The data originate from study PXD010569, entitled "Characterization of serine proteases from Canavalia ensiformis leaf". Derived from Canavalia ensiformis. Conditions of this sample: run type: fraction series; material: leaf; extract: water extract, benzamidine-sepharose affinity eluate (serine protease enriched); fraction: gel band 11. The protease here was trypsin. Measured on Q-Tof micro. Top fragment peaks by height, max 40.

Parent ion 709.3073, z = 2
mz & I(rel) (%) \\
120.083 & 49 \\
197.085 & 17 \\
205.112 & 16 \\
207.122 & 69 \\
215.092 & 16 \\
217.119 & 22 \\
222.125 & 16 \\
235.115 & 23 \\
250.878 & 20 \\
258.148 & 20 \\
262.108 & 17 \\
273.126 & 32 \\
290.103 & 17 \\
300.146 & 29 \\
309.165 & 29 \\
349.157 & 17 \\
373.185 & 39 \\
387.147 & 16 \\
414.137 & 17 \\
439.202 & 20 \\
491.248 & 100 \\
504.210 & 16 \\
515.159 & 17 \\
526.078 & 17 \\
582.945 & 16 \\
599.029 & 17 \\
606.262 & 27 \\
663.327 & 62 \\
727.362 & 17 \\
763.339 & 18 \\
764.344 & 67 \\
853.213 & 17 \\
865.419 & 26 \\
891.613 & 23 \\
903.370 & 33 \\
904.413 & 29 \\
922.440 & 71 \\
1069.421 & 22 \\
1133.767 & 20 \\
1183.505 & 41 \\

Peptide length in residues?
Its length is 14 residues.

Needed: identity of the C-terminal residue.
That is arginine (R).

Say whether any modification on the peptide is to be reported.
No reportable modification.

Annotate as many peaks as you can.
| m/z | ion |
|---|---|
| 491.248 | y4 |
| 606.262 | y5 |
| 663.327 | y6 |
| 764.344 | y7 |
| 865.419 | y8 |
| 922.440 | y9 |
| 1183.505 | y12 |
| 235.115 | b2 |
| 349.157 | b4 |
| 258.148 | y2-H2O |
| 373.185 | y3-NH3 |
| 904.413 | y9-H2O |
| 207.122 | a2 |
| 120.083 | F immonium |

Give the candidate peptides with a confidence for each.
1. SFGGFGTTGDTNTR: confident

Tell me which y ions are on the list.
y4, y5, y6, y7, y8, y9 and y12.

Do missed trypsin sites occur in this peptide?
It has none.

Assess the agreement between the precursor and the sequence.
m/z (calc) = 709.3208; error = -19.0 ppm.

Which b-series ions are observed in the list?
b2 and b4.